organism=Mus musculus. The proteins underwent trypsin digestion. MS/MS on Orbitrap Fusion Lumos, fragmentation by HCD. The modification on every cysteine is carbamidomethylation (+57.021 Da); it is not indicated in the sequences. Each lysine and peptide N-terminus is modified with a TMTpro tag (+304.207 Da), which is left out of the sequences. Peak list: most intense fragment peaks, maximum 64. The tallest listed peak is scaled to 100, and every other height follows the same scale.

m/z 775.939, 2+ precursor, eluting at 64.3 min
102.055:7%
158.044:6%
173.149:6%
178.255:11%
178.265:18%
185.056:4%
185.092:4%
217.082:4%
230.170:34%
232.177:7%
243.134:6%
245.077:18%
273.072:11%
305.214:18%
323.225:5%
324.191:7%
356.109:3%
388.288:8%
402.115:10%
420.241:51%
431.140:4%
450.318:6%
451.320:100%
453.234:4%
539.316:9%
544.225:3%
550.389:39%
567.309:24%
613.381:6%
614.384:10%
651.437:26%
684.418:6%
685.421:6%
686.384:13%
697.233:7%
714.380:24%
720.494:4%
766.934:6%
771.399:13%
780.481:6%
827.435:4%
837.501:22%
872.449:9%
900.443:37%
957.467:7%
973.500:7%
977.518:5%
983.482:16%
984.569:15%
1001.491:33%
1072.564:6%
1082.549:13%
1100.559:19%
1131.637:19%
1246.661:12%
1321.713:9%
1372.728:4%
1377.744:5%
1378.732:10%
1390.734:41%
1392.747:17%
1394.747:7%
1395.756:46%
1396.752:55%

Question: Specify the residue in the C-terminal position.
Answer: Lysine [K].

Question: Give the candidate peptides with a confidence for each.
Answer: DFFGETVK (secure, 99%)

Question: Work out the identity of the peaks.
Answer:
- imm(E), 102.055
- whole tag, 305.214
- b1, 420.241
- y1, 451.320
- a2, 539.316
- y2, 550.389
- b2, 567.309
- y3, 651.437
- a3, 686.384
- b3, 714.380
- precursor-H2O 2+, 766.934
- b4, 771.399
- y4, 780.481
- y5, 837.501
- a5, 872.449
- b5, 900.443
- a6, 973.500
- b6-H2O, 983.482
- y6, 984.569
- b6, 1001.491
- a7, 1072.564
- b7-H2O, 1082.549
- b7, 1100.559
- y7, 1131.637

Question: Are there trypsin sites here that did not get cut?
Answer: No site was missed.

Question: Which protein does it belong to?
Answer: Glutathione S-transferase kappa 1 (Gstk1, Q9DCM2), residues 86 to 93.